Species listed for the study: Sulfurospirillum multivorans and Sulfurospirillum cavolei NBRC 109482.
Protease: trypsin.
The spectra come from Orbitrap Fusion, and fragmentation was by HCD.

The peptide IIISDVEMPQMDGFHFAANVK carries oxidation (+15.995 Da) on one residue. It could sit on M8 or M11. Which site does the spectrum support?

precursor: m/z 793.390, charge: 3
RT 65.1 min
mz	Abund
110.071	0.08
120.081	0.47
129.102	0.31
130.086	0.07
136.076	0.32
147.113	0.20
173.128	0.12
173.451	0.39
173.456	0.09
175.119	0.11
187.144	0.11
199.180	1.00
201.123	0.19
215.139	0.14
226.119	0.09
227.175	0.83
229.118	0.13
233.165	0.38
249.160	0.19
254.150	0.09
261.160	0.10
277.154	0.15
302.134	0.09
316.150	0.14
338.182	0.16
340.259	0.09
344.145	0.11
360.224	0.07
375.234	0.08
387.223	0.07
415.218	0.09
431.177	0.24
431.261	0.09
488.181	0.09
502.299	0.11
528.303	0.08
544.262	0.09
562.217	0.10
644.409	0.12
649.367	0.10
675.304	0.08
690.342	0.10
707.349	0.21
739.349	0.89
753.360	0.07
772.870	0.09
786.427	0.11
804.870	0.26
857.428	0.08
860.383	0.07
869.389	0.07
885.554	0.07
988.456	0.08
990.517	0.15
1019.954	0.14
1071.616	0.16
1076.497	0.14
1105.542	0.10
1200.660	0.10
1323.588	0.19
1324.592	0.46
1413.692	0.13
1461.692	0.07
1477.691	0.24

The modification lies on M11, hence IIISDVEMPQM(ox)DGFHFAANVK. Looking at y13²⁺ at 739.349 and y13 at 1477.691, the match is with M11, not with M8.

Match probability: 99%
Identified fragments:
199.180  a2
739.349  y13²⁺
227.175  b2
120.081  F immonium
129.102  y1-H2O
804.870  y14²⁺
1477.691  y13
431.177  int(SDVE)
707.349  y13-CH4SO²⁺
147.113  y1
201.123  int(IS)
990.517  y9
1019.954  y18²⁺
316.150  int(ISD)
1076.497  y19²⁺
1413.692  y13-CH4SO
229.118  int(VE)
173.128  int(IS-CO)
502.299  y5
786.427  y7
344.145  int(DVE)
649.367  y6
1105.542  y10
431.261  y4
302.134  int(SDV)
226.119  int(PQ)
772.870  y14-CH4SO²⁺
488.181  int(PQM(ox)D)
340.259  b3
415.218  int(ISDV)
110.071  H immonium
130.086  y1-NH3
860.383  y15-H2O²⁺
360.224  y3
869.389  y15²⁺